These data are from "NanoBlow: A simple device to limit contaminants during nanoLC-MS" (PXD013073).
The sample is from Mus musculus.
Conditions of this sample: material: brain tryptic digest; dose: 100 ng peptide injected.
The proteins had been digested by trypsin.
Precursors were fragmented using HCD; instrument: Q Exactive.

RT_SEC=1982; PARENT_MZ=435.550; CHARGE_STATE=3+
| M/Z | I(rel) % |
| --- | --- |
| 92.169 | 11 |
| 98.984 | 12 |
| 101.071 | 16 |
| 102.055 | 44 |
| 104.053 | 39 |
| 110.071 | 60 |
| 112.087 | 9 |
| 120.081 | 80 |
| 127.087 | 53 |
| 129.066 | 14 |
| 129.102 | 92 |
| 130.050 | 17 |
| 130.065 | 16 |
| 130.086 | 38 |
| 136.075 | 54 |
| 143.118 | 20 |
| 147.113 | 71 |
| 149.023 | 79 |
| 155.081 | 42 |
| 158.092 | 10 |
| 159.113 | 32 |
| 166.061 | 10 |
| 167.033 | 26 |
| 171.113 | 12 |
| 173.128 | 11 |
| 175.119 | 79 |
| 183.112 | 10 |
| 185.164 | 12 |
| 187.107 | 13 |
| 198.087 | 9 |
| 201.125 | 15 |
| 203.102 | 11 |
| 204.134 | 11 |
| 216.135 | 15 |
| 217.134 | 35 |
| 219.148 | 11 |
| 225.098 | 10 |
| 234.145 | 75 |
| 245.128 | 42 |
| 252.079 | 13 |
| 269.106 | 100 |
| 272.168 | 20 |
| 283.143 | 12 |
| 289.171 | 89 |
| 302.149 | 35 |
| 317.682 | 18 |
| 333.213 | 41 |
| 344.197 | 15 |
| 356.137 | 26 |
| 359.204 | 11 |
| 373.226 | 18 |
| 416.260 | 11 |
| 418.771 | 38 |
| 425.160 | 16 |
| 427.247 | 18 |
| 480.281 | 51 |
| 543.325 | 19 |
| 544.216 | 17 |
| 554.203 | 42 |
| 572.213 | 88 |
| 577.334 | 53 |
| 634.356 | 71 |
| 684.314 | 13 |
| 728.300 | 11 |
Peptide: MHSSEVGPFVSK (prob. 99%)
Modifications: none; Formula: C57H89N15O18S; Share of listed intensity explained: 69%; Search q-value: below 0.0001; Protein's organism: Mus musculus; Observed mass: 1303.628 Da; Order not shown by the fragments: M1-H2, S4-E5
Assigned peaks: E immonium 102.055; M immonium 104.053; H immonium 110.071; F immonium 120.081; internal-GP-CO 127.087; y1-H2O 129.102; y1-NH3 130.086; y1 147.113; internal-GP 155.081; internal-VS-CO 159.113; internal-VS 187.107; y2-H2O 216.135; internal-PF-CO 217.134; internal-HS 225.098; y2 234.145; internal-PF 245.128; b2 269.106; y5++ 289.171; internal-GPF 302.149; y6++ 317.682; y3 333.213; internal-PFV 344.197; b3 356.137; b4-H2O 425.160; y4 480.281; a5 544.216; b5-H2O 554.203; b5 572.213; y5 577.334; y6 634.356; b7 728.300